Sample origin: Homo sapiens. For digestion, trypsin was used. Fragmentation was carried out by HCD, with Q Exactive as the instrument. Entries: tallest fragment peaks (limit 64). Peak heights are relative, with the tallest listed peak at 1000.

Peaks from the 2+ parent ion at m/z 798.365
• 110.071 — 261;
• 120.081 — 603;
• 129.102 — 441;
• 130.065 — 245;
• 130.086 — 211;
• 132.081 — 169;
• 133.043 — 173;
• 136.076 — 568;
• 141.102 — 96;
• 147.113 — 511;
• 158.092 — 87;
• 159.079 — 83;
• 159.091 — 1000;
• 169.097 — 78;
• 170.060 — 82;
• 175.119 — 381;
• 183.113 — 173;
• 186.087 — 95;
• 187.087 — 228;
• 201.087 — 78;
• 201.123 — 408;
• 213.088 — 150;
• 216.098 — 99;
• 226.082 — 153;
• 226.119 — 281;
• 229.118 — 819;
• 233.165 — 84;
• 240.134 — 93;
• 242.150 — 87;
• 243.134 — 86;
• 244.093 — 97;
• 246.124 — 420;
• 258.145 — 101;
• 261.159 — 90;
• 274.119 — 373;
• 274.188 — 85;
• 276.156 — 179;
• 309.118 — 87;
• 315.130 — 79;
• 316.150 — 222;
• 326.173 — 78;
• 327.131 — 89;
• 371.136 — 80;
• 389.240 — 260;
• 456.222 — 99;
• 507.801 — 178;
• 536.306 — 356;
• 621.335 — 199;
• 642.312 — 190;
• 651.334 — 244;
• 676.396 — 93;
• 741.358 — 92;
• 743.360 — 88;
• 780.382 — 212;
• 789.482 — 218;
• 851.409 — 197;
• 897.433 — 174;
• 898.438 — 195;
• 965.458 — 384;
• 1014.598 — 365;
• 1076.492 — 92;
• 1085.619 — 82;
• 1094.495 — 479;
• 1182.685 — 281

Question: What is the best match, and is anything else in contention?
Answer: IDSWENAEDFLEK (prob. 99%)

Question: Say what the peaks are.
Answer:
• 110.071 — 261 [n/a];
• 120.081 — 603 [imm. F];
• 129.102 — 441 [y(1)-H2O];
• 130.065 — 245 [n/a];
• 130.086 — 211 [y(1)-NH3];
• 132.081 — 169 [n/a];
• 133.043 — 173 [n/a];
• 136.076 — 568 [n/a];
• 141.102 — 96 [n/a];
• 147.113 — 511 [y(1)];
• 158.092 — 87 [int. NA-CO];
• 159.079 — 83 [n/a];
• 159.091 — 1000 [imm. W];
• 169.097 — 78 [n/a];
• 170.060 — 82 [n/a];
• 175.119 — 381 [n/a];
• 183.113 — 173 [n/a];
• 186.087 — 95 [int. NA];
• 187.087 — 228 [n/a];
• 201.087 — 78 [int. AE];
• 201.123 — 408 [a(2)];
• 213.088 — 150 [n/a];
• 216.098 — 99 [int. EN-CO];
• 226.082 — 153 [int. EN-H2O];
• 226.119 — 281 [n/a];
• 229.118 — 819 [b(2)];
• 233.165 — 84 [int. FL-CO];
• 240.134 — 93 [n/a];
• 242.150 — 87 [n/a];
• 243.134 — 86 [int. LE];
• 244.093 — 97 [int. EN];
• 246.124 — 420 [int. SW-CO];
• 258.145 — 101 [y(2)-H2O];
• 261.159 — 90 [int. FL];
• 274.119 — 373 [int. SW];
• 274.188 — 85 [n/a];
• 276.156 — 179 [y(2)];
• 309.118 — 87 [n/a];
• 315.130 — 79 [int. ENA];
• 316.150 — 222 [b(3)];
• 326.173 — 78 [n/a];
• 327.131 — 89 [n/a];
• 371.136 — 80 [n/a];
• 389.240 — 260 [y(3)];
• 456.222 — 99 [n/a];
• 507.801 — 178 [n/a];
• 536.306 — 356 [y(4)];
• 621.335 — 199 [n/a];
• 642.312 — 190 [n/a];
• 651.334 — 244 [y(5)];
• 676.396 — 93 [n/a];
• 741.358 — 92 [n/a];
• 743.360 — 88 [n/a];
• 780.382 — 212 [y(6)];
• 789.482 — 218 [n/a];
• 851.409 — 197 [y(7)];
• 897.433 — 174 [n/a];
• 898.438 — 195 [n/a];
• 965.458 — 384 [y(8)];
• 1014.598 — 365 [n/a];
• 1076.492 — 92 [y(9)-H2O];
• 1085.619 — 82 [n/a];
• 1094.495 — 479 [y(9)];
• 1182.685 — 281 [n/a]

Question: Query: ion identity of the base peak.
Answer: The ion observed at m/z 159.091 is imm. W. It represents the immonium ion of tryptophan.

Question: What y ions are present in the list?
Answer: y1, y2, y3, y4, y5, y6, y7, y8 and y9.